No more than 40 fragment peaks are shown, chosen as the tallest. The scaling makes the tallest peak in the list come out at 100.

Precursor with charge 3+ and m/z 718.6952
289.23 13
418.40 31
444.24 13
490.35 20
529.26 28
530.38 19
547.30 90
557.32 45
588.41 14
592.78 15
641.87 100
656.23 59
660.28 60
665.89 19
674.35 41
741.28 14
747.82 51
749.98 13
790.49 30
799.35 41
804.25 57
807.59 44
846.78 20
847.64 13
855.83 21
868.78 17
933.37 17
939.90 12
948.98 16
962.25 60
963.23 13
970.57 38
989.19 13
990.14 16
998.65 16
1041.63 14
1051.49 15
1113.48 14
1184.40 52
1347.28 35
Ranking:
1. SAVDAIVSEQLAYFLEENR (prob. 0.99)
PTMs: none
Chemical formula: C95H148N24O33
Calculated monoisotopic mass: 2153.0641 Da
Explained intensity: 75%
Bonds covered: 13 of 18
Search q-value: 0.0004
Measured neutral mass: 2153.064 Da
Residues the ladder does not order: S1-A2, D4-A5, S8-E9, Q10-L11, N18-R19
Identified fragments: 289.23 is y2 | 418.40 is y3 | 444.24 is b5 | 529.26 is y4-H2O or a6 | 547.30 is y4 | 557.32 is b6 or b11++ | 592.78 is b12++ | 641.87 is y10++ | 656.23 is b7 | 660.28 is y5 | 674.35 is b13++ | 747.82 is b14++ | 749.98 is y12++ | 799.35 is y13++ | 804.25 is b15++ | 807.59 is y6 | 855.83 is y14++ | 868.78 is b16++ | 933.37 is b17++ | 939.90 is y16-H2O++ | 948.98 is y16++ | 970.57 is y7 | 998.65 is y17++ | 1041.63 is y8 | 1113.48 is b11 | 1184.40 is b12

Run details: The biological source of the sample is Bacillus subtilis subsp. subtilis str. 168. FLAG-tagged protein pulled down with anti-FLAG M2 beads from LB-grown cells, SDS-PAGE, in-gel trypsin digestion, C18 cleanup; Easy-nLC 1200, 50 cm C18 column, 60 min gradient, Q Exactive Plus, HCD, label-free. Digestion enzyme: trypsin. Measurements were performed with Q Exactive Plus as the instrument. Fragment tolerance: 0.5 m/z.